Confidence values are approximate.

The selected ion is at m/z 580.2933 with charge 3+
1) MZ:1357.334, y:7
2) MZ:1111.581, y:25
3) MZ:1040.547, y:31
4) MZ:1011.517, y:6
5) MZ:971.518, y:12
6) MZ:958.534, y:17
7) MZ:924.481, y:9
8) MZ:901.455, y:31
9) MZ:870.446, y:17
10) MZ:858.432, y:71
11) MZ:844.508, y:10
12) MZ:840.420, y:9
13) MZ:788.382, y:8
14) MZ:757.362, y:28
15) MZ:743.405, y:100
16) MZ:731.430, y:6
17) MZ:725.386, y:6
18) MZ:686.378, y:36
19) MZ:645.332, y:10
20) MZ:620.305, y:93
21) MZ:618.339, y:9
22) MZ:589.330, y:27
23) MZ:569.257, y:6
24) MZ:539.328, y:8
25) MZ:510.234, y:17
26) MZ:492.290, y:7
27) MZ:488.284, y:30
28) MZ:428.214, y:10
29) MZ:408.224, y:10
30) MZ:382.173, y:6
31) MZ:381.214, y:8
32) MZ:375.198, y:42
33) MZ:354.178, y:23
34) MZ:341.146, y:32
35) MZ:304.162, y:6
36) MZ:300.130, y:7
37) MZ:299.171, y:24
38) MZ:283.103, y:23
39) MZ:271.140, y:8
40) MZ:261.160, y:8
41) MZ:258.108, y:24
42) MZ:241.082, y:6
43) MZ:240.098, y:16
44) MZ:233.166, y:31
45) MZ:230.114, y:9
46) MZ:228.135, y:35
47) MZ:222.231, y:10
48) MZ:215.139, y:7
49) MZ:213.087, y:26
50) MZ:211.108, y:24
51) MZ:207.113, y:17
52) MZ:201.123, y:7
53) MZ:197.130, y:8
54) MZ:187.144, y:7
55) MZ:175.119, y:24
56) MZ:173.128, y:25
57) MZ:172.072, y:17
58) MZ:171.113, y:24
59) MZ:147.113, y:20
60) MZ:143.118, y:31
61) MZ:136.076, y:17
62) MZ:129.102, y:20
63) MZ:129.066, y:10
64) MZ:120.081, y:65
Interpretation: AVQEPDQLDGPTLAER
Estimated probability: 99%
Modifications: none | Elemental formula: C73H119N21O28 | Monoisotopic mass: 1737.8533 Da | Mass error: +2.7 ppm | Bond coverage: 12 of 15 | From protein: coproporphyrinogen oxidase (BJF96_g1242, A0A2J8FTW5) | Residues: 77-92 | Taxon: Verticillium dahliae | Observed mass: 1737.858 Da | Stretches of unproven order: A1-V2, P5-Q7
Ion assignments:
1) MZ:1357.334, y:7, ann:unknown
2) MZ:1111.581, y:25, ann:unknown
3) MZ:1040.547, y:31, ann:unknown
4) MZ:1011.517, y:6, ann:unknown
5) MZ:971.518, y:12, ann:y9
6) MZ:958.534, y:17, ann:unknown
7) MZ:924.481, y:9, ann:unknown
8) MZ:901.455, y:31, ann:unknown
9) MZ:870.446, y:17, ann:unknown
10) MZ:858.432, y:71, ann:y8
11) MZ:844.508, y:10, ann:unknown
12) MZ:840.420, y:9, ann:y8-18
13) MZ:788.382, y:8, ann:unknown
14) MZ:757.362, y:28, ann:unknown
15) MZ:743.405, y:100, ann:y7
16) MZ:731.430, y:6, ann:unknown
17) MZ:725.386, y:6, ann:unknown
18) MZ:686.378, y:36, ann:y6
19) MZ:645.332, y:10, ann:unknown
20) MZ:620.305, y:93, ann:unknown
21) MZ:618.339, y:9, ann:unknown
22) MZ:589.330, y:27, ann:y5
23) MZ:569.257, y:6, ann:internal-PDQLD
24) MZ:539.328, y:8, ann:unknown
25) MZ:510.234, y:17, ann:unknown
26) MZ:492.290, y:7, ann:unknown
27) MZ:488.284, y:30, ann:y4
28) MZ:428.214, y:10, ann:b4
29) MZ:408.224, y:10, ann:unknown
30) MZ:382.173, y:6, ann:unknown
31) MZ:381.214, y:8, ann:unknown
32) MZ:375.198, y:42, ann:y3
33) MZ:354.178, y:23, ann:unknown
34) MZ:341.146, y:32, ann:internal-PDQ
35) MZ:304.162, y:6, ann:y2
36) MZ:300.130, y:7, ann:unknown
37) MZ:299.171, y:24, ann:b3
38) MZ:283.103, y:23, ann:unknown
39) MZ:271.140, y:8, ann:unknown
40) MZ:261.160, y:8, ann:unknown
41) MZ:258.108, y:24, ann:unknown
42) MZ:241.082, y:6, ann:unknown
43) MZ:240.098, y:16, ann:unknown
44) MZ:233.166, y:31, ann:unknown
45) MZ:230.114, y:9, ann:unknown
46) MZ:228.135, y:35, ann:unknown
47) MZ:222.231, y:10, ann:unknown
48) MZ:215.139, y:7, ann:unknown
49) MZ:213.087, y:26, ann:unknown
50) MZ:211.108, y:24, ann:unknown
51) MZ:207.113, y:17, ann:unknown
52) MZ:201.123, y:7, ann:unknown
53) MZ:197.130, y:8, ann:unknown
54) MZ:187.144, y:7, ann:unknown
55) MZ:175.119, y:24, ann:y1
56) MZ:173.128, y:25, ann:unknown
57) MZ:172.072, y:17, ann:unknown
58) MZ:171.113, y:24, ann:b2
59) MZ:147.113, y:20, ann:unknown
60) MZ:143.118, y:31, ann:a2
61) MZ:136.076, y:17, ann:unknown
62) MZ:129.102, y:20, ann:unknown
63) MZ:129.066, y:10, ann:unknown
64) MZ:120.081, y:65, ann:unknown

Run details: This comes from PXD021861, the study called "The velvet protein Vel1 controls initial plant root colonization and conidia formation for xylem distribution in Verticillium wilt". This sample is of Verticillium dahliae JR2 origin. Sample conditions: strain: JR2; material: mycelium; medium: potato dextrose medium; time: 72 h growth; extract: GFP-Trap affinity pull-down. The proteins had been digested by trypsin. Data were collected on Q Exactive HF. Fragments with a clear isotope pattern were recalculated as singly charged ions.